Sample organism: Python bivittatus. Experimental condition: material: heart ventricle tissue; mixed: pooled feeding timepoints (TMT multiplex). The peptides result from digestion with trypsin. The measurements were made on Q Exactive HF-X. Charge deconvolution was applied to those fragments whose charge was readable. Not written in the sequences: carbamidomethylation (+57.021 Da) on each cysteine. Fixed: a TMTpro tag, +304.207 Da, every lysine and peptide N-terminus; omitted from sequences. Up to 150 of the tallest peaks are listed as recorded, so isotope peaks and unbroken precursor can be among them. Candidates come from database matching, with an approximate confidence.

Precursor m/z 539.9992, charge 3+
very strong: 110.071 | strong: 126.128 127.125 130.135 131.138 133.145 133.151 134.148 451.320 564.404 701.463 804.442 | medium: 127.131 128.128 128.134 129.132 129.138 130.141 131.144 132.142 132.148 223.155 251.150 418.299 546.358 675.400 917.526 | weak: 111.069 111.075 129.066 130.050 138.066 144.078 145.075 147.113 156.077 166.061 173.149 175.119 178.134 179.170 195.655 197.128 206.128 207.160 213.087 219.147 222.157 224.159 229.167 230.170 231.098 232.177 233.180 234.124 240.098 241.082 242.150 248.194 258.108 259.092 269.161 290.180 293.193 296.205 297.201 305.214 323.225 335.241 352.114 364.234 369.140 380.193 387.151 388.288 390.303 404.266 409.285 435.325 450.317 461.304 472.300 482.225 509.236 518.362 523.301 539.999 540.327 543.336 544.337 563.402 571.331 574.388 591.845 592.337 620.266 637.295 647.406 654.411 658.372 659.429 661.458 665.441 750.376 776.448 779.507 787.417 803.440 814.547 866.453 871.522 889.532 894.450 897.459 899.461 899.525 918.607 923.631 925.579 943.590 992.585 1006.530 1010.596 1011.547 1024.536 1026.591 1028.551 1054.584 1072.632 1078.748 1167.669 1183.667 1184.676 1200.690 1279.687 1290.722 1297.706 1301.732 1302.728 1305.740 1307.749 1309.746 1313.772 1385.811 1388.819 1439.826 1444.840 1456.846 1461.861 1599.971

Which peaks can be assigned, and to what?
Imm-H = 110.071 | Imm-H isotope = 111.075 | reporter = 126.128 | reporter = 127.125 | reporter = 127.131 | reporter = 128.128 | reporter = 128.134 | reporter = 129.132 | reporter = 129.138 | reporter = 130.135 | reporter = 130.141 | reporter = 131.138 | reporter = 131.144 | reporter = 132.142 | reporter = 132.148 | reporter = 133.145 | reporter = 133.151 | reporter = 134.148 | int(IH-28) = 223.155 | int(IH-28) isotope = 224.159 | int(EE-28) = 231.098 | int(QE-18) = 240.098 | int(EE-18) = 241.082 | int(IH) = 251.150 | int(QE) = 258.108 | int(EE) = 259.092 | cleaved tag = 305.214 | int(IHL) = 364.234 | int(QEE-18) = 369.140 | int(EIH) = 380.193 | int(QEE) = 387.151 | a1 = 390.303 | b1 = 418.299 | y1 = 451.320 | y5^2+ = 472.300 | int(EEIH) = 509.236 | a2 = 518.362 | prec^3+ = 539.999 | b2 = 546.358 | y2 = 564.404 | y7-18^2+ = 591.845 | y7-17^2+ = 592.337 | a3 = 647.406 | b3-17 = 658.372 | b3 = 675.400 | y3 = 701.463 | a4 = 776.448 | b4-17 = 787.417 | b4 = 804.442 | y4 = 814.547 | a5 = 889.532 | b5 = 917.526 | y5-18 = 925.579 | y5 = 943.590 | a6 = 1026.591 | b6 = 1054.584 | y6 = 1072.632 | b7 = 1167.669 | y7-17 = 1183.667 | y7 = 1200.690

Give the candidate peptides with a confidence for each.
  LQEEIHLK (0.99)

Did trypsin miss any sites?
None were missed.

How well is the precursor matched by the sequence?
Theoretical m/z 539.9988; mass error +0.7 ppm.